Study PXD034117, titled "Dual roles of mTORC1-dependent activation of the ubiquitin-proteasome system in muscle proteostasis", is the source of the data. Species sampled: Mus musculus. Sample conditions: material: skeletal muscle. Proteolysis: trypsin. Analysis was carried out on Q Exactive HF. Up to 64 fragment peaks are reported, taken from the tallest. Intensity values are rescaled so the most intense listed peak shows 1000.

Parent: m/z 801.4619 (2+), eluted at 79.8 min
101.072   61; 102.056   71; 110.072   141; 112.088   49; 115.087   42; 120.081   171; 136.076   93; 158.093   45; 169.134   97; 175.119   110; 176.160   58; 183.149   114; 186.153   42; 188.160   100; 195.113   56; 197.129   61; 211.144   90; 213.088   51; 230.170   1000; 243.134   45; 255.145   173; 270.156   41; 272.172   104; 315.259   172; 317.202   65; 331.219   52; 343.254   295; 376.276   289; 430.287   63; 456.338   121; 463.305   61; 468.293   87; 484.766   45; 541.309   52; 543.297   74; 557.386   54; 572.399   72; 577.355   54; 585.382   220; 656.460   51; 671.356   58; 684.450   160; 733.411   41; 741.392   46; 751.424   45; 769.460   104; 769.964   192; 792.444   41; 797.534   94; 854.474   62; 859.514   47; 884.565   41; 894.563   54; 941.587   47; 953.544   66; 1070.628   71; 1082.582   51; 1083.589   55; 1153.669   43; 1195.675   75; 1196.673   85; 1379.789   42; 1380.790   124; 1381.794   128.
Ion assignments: y1 +R 175.119, y2 +P 272.172, b1 +[TMT6plex]-L 343.254, b2 +L 456.338, b3 +E 585.382, b4 +V 684.450, b5 +L 797.534, b6 +S 884.565, b7 +G 941.587, b8 +E 1070.628, y1-NH3 158.093, y2-NH3 255.145, y4-CH4SO 468.293, y7-CH4SO 741.392, y8-CH4SO 854.474, y9-CH4SO 953.544, y10-CH4SO 1082.582, y11-CH4SO 1195.675, b9-CH4SO 1153.669, a1 315.259, a3 557.386, parent-CH4SO(2+) 769.460, Imm-E 102.056, Imm-R-NH3 112.088, tag ion 230.170, parent-CH4SO(2+) iso1 769.964, y10-CH4SO iso1 1083.589, y11-CH4SO iso1 1196.673
Proposed sequence: [TMT6plex]-LLEVLSGEM[Oxidation]LPR - 99%
PTMs: a TMT 6/10/11-plex tag on the N-terminus and oxidation on M9; Formula: C68[13C]4H125N16[15N]O21S; Theoretical neutral mass: 1600.9061 Da; Explained intensity: 58%; Cleavages seen: 10 of 11; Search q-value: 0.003; Measured neutral mass: 1600.909 Da